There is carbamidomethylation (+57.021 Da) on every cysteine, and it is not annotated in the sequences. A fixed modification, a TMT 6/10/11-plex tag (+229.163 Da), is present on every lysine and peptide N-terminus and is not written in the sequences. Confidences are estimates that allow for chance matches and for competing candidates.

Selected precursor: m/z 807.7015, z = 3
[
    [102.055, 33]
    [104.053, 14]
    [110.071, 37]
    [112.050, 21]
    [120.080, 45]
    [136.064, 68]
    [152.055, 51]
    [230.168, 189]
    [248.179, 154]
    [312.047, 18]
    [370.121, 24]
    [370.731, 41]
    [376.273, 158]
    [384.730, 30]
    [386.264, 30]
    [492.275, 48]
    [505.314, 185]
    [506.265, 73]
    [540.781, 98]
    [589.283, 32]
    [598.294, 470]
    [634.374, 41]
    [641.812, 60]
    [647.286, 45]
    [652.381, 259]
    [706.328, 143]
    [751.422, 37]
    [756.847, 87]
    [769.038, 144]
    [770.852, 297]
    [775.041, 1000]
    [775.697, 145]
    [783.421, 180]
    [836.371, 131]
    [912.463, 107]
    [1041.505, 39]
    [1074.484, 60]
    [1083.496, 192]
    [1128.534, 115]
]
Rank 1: REGPVGGES(ph)DSEEMFEK
Estimated confidence: 99%
Lower-ranked matches: none close
PTMs: phosphorylation on S9
Calculated mass: 2420.0973 Da
Protein match: Microtubule cross-linking factor 1 (MTCL1, Q9Y4B5)
Species: Homo sapiens
Precursor neutral mass: 2420.083 Da
Residues the ladder does not order: E2-V5, G6-E8, S9-D10
Peak labels:
376.273	y1
505.314	y2
652.381	y3
783.421	y4
912.463	y5
1041.505	y6
1128.534	y7
386.264	b1
384.730	b5^2
506.265	b8^2
647.286	b10^2
634.374	y3-18
751.422	b5-17
540.781	b9-98^2
598.294	b10-98^2
641.812	b11-98^2
706.328	b12-98^2
770.852	b13-98^2
836.371	b14-98^2
775.041	prec-98^3
102.055	imm. E
104.053	imm. M
120.080	imm. F
230.168	whole tag

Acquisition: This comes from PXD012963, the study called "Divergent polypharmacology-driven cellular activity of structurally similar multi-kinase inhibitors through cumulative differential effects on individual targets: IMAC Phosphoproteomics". Species sampled: Homo sapiens. Sample conditions: strain: NCI-H1155; material: cells; health: lung cancer cell line; dose: 1 µM; time: 3 h; extract: IMAC phosphopeptide enrichment; tmt channels: DMSO vehicle, foretinib, cabozantinib (duplicates each). Cleavage enzyme: trypsin. Acquired on Q Exactive.